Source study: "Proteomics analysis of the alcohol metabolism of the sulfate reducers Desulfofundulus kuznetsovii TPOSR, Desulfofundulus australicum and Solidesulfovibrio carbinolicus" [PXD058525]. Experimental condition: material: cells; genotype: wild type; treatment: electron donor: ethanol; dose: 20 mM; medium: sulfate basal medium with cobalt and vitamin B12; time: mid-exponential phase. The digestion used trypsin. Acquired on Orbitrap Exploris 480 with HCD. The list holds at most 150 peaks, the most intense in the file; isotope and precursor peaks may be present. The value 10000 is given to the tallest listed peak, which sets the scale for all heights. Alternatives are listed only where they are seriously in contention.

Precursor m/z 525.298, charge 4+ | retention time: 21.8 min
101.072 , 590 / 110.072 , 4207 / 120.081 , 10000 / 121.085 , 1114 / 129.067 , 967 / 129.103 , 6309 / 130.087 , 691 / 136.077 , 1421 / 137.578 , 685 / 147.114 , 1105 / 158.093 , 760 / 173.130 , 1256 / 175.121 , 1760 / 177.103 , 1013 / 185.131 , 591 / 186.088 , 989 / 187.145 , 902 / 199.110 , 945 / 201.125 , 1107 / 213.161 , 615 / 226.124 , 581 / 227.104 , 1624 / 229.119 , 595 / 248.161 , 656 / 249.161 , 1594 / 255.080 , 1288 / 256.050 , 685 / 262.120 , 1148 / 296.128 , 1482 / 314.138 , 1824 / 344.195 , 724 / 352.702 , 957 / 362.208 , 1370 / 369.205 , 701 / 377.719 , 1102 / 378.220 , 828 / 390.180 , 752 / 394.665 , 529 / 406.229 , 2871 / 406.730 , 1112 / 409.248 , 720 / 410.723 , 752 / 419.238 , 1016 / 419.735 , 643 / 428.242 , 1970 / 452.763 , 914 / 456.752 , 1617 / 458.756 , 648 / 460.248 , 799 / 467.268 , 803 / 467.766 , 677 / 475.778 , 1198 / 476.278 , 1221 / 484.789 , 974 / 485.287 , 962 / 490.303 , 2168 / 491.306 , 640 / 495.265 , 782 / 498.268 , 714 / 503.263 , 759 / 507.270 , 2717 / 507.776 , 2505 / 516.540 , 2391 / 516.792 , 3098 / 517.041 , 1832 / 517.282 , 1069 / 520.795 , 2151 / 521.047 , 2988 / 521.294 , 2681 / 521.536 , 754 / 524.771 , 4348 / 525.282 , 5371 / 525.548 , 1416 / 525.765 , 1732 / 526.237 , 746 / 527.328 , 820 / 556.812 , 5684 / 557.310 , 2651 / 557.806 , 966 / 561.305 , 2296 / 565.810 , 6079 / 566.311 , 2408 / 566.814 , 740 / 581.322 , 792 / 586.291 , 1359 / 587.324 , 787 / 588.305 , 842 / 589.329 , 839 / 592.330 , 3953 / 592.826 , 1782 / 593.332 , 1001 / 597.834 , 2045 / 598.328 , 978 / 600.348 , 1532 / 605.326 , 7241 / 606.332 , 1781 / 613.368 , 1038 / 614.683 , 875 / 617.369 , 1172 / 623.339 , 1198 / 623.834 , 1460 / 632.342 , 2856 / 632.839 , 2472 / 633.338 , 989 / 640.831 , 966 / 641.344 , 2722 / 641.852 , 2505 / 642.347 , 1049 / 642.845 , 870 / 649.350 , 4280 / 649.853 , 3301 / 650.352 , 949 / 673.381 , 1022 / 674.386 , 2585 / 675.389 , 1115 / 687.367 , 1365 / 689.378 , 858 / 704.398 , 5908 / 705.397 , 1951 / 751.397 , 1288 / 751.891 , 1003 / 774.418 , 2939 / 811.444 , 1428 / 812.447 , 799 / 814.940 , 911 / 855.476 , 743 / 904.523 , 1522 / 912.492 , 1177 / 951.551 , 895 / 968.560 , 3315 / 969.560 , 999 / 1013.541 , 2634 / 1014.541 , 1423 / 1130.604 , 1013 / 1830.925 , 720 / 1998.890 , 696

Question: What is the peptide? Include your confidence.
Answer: KEVIFHTLPESLVDKNTK, probability 99%

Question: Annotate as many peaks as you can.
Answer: imm H (110.072), imm F (120.081), imm F iso1 (121.085), y1-H2O (129.103), y1-NH3 (130.087), y1 (147.114), internal SL-CO (173.130), internal PE-CO (199.110), internal SL (201.125), internal VI (213.161), internal PE (227.104), internal EV (229.119), y2 (248.161), internal PES-H2O (296.128), internal PES (314.138), y3-H2O (344.195), y6 2+ (352.702), y3 (362.208), b6-NH3 2+ (369.205), b6 2+ (377.719), b6 2+ iso1 (378.220), y7 2+ (409.248), b7-H2O 2+ (419.238), b7-NH3 2+ (419.735), b7 2+ (428.242), y8 2+ (452.763), b8-H2O 2+ (475.778), b8-NH3 2+ (476.278), b8 2+ (484.789), b8 2+ iso1 (485.287), y4 (490.303), y4 iso1 (491.306), y9 2+ (517.282), p-H2O 4+ (520.795), p-NH3 4+ (521.047), p-NH3 4+ iso1 (521.294), y10-H2O 2+ (556.812), y10-H2O 2+ iso1 (557.310), y10 2+ (565.810), y10 2+ iso1 (566.311), y10 2+ iso2 (566.814), y15 3+ (581.322), y5-H2O (587.324), y5-NH3 (588.305), b10-NH3 2+ (589.329), b10 2+ (597.834), b5-NH3 (600.348), y5 (605.326), y5 iso1 (606.332), b5 (617.369), b11-H2O 2+ (632.342), b11-H2O 2+ iso1 (632.839), b11-H2O 2+ iso2 (633.338), b11 2+ (641.344), b11 2+ iso1 (641.852), b11 2+ iso2 (642.347), b11 2+ iso3 (642.845), y6-NH3 (687.367), b12-NH3 2+ (689.378), y6 (704.398), y6 iso1 (705.397), y14 2+ (814.940), b7 (855.476), y8 (904.523), y16-NH3 2+ (912.492), b8 (968.560), b8 iso1 (969.560), y10 (1130.604)
Probable second peptide in the scan: AGFNAVTTHITAVDR/3 at m/z 524.95, with b2 (129.067), y1 (175.121), b4 (390.180), y5 (561.305), y6 (674.386), y7 (811.444), y9 (1013.541)